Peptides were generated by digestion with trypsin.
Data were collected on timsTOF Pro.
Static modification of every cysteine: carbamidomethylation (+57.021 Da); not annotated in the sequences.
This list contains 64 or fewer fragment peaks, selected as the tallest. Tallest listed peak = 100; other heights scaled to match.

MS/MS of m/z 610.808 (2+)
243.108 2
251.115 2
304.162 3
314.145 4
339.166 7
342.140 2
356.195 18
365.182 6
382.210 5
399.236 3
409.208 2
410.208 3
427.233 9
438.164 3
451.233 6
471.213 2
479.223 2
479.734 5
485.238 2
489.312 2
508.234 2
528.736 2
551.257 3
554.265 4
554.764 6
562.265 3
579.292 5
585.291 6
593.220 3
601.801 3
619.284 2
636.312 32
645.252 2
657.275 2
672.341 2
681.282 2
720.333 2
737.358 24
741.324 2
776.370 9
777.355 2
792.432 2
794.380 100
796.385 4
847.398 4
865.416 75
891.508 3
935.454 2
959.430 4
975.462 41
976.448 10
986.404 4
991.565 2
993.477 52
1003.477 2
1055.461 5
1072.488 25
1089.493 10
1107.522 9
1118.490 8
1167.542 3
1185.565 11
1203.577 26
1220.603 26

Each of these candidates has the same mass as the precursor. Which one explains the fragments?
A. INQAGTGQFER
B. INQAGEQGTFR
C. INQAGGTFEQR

It is A, INQAGTGQFER. Matched b and y ions by option: 13 for A, 8 for B and 9 for C.

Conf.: almost certain
Interpreted peaks: y2+ = 304.162 | y3+ = 451.233 | y4+ = 579.292 | y5+ = 636.312 | y6+ = 737.358 | y7+ = 794.380 | y8+ = 865.416 | y9+ = 993.477 | y10+ = 1107.522 | y10++ = 554.265 | b3+ = 356.195 | b4+ = 427.233 | b6+ = 585.291 | y4-NH3+ = 562.265 | y5-NH3+ = 619.284 | y6-NH3+ = 720.333 | y7-H2O+ = 776.370 | y7-NH3+ = 777.355 | y8-H2O+ = 847.398 | y9-H2O+ = 975.462 | y9-NH3+ = 976.448 | y10-H2O+ = 1089.493 | b3-NH3+ = 339.166 | b4-NH3+ = 410.208 | a4+ = 399.236 | precursor-H2O++ = 601.801 | precursor+ = 1220.603 | int(NQ) = 243.108 | int(NQA) = 314.145